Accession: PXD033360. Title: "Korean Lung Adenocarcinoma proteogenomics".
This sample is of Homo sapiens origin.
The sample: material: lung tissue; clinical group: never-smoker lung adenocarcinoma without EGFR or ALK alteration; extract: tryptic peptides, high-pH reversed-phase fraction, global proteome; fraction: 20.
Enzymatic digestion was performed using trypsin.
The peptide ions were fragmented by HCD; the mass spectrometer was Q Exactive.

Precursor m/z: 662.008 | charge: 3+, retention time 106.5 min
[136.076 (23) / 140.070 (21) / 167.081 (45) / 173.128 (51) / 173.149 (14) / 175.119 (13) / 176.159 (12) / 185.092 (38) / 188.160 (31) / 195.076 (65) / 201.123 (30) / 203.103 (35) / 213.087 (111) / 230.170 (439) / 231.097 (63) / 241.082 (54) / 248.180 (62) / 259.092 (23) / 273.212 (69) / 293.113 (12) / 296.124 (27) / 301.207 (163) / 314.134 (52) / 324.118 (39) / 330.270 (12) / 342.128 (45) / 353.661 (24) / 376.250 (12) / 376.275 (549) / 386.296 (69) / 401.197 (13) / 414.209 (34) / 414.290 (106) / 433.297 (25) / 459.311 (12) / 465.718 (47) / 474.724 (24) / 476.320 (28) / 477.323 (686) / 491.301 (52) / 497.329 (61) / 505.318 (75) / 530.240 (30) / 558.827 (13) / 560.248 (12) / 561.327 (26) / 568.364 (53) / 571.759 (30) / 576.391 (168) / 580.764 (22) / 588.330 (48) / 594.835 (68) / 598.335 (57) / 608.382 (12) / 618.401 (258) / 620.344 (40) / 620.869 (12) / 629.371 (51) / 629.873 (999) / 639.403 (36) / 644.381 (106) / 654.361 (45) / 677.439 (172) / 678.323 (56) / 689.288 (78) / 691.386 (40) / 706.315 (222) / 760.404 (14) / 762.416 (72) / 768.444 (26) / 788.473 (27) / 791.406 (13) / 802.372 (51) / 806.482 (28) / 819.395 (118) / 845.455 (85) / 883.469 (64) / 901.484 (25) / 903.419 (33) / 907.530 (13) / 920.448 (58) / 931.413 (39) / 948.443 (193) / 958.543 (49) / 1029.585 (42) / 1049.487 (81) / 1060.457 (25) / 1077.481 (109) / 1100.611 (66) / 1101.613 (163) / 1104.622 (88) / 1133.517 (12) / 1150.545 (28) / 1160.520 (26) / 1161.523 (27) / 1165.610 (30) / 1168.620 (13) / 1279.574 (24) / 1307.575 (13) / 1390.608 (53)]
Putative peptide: QERYEIEETETVTK[+229.1629] (0.99)
PTMs: a TMT 6/10/11-plex tag on K14; Formula: C82[13C]4H139N20[15N]O32; Bonds covered: 10 of 13; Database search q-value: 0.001; Protein match: Caldesmon (CALD1, Q05682); Precursor neutral mass: 1983.002 Da
Interpreted peaks: 376.28 [y1], 477.32 [y2], 576.39 [y3], 677.44 [y4], 806.48 [y5], 907.53 [y6], 1165.61 [y8], 414.21 [b3], 706.32 [b5], 353.66 [b5++], 819.40 [b6], 948.44 [b7], 474.72 [b7++], 1077.48 [b8], 1307.58 [b10], 459.31 [y2-H2O], 788.47 [y5-H2O], 241.08 [b2-NH3], 560.25 [b4-NH3], 689.29 [b5-NH3], 802.37 [b6-NH3], 401.20 [b6-H2O++], 931.41 [b7-NH3], 465.72 [b7-H2O++], 1060.46 [b8-NH3], 530.24 [b8-H2O++], 1160.52 [b9-H2O], 580.76 [b9-H2O++], 1390.61 [b11-H2O], 678.32 [a5], 791.41 [a6], 920.45 [a7], 1049.49 [a8], 1279.57 [a10], 136.08 [imm. Y], 230.17 [tag ion], 1161.52 [b9-H2O iso1]